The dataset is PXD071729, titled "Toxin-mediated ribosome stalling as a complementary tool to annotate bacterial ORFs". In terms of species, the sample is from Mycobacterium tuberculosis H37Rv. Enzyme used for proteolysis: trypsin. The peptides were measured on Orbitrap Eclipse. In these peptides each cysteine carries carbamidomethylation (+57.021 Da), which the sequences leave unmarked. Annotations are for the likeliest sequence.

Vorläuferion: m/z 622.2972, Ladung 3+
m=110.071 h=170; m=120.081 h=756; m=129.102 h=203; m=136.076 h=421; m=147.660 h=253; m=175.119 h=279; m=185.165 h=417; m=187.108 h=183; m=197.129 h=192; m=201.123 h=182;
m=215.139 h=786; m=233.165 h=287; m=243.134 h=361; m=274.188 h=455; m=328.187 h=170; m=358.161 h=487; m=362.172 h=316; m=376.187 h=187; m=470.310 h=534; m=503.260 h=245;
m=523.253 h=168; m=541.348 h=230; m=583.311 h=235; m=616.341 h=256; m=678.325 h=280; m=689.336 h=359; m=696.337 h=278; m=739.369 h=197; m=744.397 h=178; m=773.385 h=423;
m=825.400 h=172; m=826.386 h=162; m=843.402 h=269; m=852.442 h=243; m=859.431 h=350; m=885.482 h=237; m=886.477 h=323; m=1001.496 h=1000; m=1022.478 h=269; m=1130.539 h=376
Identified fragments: 175.12 is y1 +R; 274.19 is y2 +V; 503.26 is y4 +ND; 616.34 is y5 +I; 744.40 is y6 +Q; 859.43 is y7 +D; 1022.48 is y8 +Y; 696.34 is b7; 843.40 is b8 +F; 678.33 is b7-H2O; 825.40 is b8-H2O; 328.19 is int. VDL; 110.07 is Imm-H; 120.08 is Imm-F; 136.08 is Imm-Y
Shortlist:
* HSGVDLSFYDQINDVR [99%]
Matched intensity: 35%
Backbone bonds with an ion: 8 of 15
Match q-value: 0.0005
Source protein: Glycine--tRNA ligase (glyQS, P9WFV7)
Position in protein: 302-317
Species: Mycobacterium tuberculosis